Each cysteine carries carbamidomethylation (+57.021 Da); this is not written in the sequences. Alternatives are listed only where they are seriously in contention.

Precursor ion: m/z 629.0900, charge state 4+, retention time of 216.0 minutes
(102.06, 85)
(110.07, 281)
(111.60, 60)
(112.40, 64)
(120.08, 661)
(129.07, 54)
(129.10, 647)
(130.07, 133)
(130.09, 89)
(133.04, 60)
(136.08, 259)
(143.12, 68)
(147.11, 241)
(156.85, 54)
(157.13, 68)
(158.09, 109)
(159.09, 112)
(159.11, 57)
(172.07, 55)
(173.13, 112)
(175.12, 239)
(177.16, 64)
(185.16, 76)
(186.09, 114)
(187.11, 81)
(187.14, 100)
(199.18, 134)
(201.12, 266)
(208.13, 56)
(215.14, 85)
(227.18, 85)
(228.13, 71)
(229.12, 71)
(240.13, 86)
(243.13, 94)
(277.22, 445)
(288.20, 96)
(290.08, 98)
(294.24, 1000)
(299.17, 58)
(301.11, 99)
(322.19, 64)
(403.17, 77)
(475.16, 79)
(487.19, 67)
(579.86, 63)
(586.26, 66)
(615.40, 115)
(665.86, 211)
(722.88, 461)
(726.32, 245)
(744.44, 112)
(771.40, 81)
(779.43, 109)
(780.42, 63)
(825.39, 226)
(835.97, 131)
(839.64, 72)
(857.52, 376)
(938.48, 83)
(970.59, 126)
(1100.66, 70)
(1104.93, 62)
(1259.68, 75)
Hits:
1. N(deam)GQWVGTVLLNACEIIERPSKK (likely, 65%)
2. NGQ(deam)WVGTVLLNACEIIERPSKK (long shot, 20%)
3. anything else (long shot, 15%)
From protein: Oxysterol-binding protein-related protein 8 (OSBPL8, Q9BZF1)
Observed mass: 2512.331 Da
Ion assignments (top candidate):
imm E 102.06
y1-H2O 129.10
y1-NH3 130.09
imm C(cam) 133.04
y1 147.11
imm W 159.09
internal-LNA 299.17
b3 301.11
internal-CEI 403.17
internal-NACE 475.16
b4 487.19
b5 586.26
y5 615.40
y11(2+) 665.86
y12(2+) 722.88
b7-H2O 726.32
y6 744.44
y13(2+) 779.43
b8-H2O 825.39
y14(2+) 835.97
y7 857.52
b9-H2O 938.48
y8 970.59
y10 1259.68

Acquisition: Derived from Homo sapiens. The sample: strain: HUVEC (primary human umbilical vein endothelial cells); material: endothelial cells; treatment: interleukin 1-beta; extract: nuclear protein fraction; method: label-free DDA, Q Exactive. enzyme=trypsin. Dissociation method: HCD.